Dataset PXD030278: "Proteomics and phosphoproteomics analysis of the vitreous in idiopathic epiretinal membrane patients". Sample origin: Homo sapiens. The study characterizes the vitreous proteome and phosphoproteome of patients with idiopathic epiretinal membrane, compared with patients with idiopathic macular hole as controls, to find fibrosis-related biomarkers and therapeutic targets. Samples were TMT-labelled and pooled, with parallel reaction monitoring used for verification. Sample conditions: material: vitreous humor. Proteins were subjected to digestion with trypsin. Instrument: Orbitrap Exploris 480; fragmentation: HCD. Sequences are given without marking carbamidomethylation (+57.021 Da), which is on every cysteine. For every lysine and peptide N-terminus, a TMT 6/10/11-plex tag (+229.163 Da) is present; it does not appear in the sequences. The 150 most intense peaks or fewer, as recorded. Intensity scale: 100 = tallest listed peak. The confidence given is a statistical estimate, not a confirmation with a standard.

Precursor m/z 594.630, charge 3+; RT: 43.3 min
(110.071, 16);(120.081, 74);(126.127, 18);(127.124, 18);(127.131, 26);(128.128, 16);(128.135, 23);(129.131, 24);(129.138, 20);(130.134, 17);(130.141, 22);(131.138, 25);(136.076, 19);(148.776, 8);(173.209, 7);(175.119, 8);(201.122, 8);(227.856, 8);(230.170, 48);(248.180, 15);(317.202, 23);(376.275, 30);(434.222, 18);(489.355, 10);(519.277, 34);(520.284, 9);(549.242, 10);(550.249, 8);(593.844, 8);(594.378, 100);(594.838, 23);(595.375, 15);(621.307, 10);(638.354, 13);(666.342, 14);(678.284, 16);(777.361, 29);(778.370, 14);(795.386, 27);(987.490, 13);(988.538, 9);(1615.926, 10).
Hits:
  SW[+15.9949]FEPLVEDMQR | 90%
Modifications: oxidation on W2 | Explained intensity: 65% | Backbone bonds with an ion: 9 of 11 | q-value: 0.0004 | Taxon: Homo sapiens
Interpreted peaks: 120.081: imm(F); 126.127: tag reporter; 127.124: tag reporter; 127.131: tag reporter; 128.128: tag reporter; 128.135: tag reporter; 129.131: tag reporter; 129.138: tag reporter; 130.134: tag reporter; 130.141: tag reporter; 131.138: tag reporter; 175.119: y1+; 230.170: cleaved tag; 317.202: b1+; 434.222: y3+; 519.277: b2+; 520.284: b2+ isotope; 549.242: y4+; 638.354: a3+; 666.342: b3+; 678.284: y5+; 777.361: y6+; 778.370: y6+ isotope; 795.386: b4+; 987.490: y8+